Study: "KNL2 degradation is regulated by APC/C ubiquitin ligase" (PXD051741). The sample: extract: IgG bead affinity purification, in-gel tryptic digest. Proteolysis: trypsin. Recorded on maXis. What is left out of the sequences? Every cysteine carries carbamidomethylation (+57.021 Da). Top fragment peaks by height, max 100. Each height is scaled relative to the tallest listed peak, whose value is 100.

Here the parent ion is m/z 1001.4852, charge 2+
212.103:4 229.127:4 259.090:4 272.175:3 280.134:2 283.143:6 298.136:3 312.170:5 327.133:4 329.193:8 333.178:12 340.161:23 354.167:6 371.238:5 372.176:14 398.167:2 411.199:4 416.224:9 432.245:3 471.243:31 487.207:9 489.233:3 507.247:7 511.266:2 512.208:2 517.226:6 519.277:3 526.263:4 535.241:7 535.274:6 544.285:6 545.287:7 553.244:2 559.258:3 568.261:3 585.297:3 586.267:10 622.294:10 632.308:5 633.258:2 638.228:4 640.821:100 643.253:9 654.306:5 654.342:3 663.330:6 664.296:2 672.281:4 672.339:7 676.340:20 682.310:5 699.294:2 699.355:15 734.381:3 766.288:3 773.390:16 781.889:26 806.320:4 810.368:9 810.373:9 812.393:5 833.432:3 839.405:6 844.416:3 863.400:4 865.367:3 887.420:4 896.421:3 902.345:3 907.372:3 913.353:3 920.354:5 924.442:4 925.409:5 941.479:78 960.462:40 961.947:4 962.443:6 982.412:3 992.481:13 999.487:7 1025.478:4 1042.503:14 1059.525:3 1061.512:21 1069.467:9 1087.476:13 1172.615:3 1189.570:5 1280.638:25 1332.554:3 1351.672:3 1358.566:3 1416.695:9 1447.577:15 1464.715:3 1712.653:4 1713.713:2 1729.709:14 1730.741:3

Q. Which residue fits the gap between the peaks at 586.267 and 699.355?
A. The two peaks differ by 113.088; this matches leucine or isoleucine (L/I), residue mass 113.084.

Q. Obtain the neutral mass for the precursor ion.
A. It is 2000.956 Da, since (m/z − 1.00728) × 2 gives that value.

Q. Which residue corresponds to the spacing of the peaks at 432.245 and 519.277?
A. For a gap of 87.032, the match is serine (S), with residue mass 87.032.

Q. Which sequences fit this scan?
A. DLEEVLNQTPEAGSSVGEK (firm, 99%)

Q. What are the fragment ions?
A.
y10 960.462
int(LEEV) 471.243
y11 1061.512
b6 699.355
int(LEE) 372.176
b9 1042.503
parent-H2O^2 992.481
y3 333.178
b5 586.267
y14 1416.695
b4 487.207
int(LEE-H2O) 354.167
y7 663.330
y12 1189.570
y9 863.400
y17^2 887.420
b9-NH3 1025.478
y5 519.277
b5-H2O 568.261
y4 432.245